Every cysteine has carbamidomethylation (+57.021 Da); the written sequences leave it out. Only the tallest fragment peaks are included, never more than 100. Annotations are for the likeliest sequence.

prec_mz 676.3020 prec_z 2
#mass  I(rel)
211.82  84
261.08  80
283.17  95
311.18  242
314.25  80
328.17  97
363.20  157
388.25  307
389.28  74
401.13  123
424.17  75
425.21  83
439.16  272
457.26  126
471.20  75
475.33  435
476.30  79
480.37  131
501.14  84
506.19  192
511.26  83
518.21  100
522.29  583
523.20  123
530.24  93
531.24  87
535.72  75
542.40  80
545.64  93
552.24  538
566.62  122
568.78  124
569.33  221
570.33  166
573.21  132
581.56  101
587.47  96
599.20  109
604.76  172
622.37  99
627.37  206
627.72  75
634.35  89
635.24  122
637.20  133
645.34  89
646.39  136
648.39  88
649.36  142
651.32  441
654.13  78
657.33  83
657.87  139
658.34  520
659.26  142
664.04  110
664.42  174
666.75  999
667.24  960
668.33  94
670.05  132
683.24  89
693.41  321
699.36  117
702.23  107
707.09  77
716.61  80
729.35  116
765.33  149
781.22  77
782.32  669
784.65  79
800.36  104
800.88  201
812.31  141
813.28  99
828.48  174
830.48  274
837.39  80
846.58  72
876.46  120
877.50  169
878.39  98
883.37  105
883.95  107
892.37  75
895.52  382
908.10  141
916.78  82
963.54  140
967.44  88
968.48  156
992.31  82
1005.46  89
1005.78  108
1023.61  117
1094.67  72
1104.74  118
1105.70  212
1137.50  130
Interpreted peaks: y3 at 425.21 | y4 at 522.29 | y5 at 651.32 | y6 at 782.32 | y7 at 895.52 | y8 at 1023.61 | y9 at 1094.67 | b5 at 457.26 | b8 at 830.48 | y6-NH3 at 765.33 | y8-H2O at 1005.46 | b4-H2O at 311.18 | b6-H2O at 552.24 | a6 at 542.40 | precursor-H2O++ at 667.24 | y4 iso1 at 523.20
Match: EAGAQLMEPM[+15.9949]MK
Reliability: 60%
Runners-up: EAGAQLMEPMM[+15.9949]K (40%)
Taxon: Prymnesium parvum; Observed mass: 1350.589 Da

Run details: Source species: Prymnesium parvum. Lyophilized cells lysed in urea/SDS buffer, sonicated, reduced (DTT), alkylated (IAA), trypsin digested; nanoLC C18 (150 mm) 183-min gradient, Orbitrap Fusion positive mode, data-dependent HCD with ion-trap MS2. The sample: strain: 12B1; material: lyophilized cell pellet; extract: tryptic peptides (urea/SDS lysate). Digested with trypsin. Peptides were fragmented with CID and the spectra were recorded on Orbitrap Fusion. Low-resolution MS/MS; allow 0.5 m/z on fragment masses.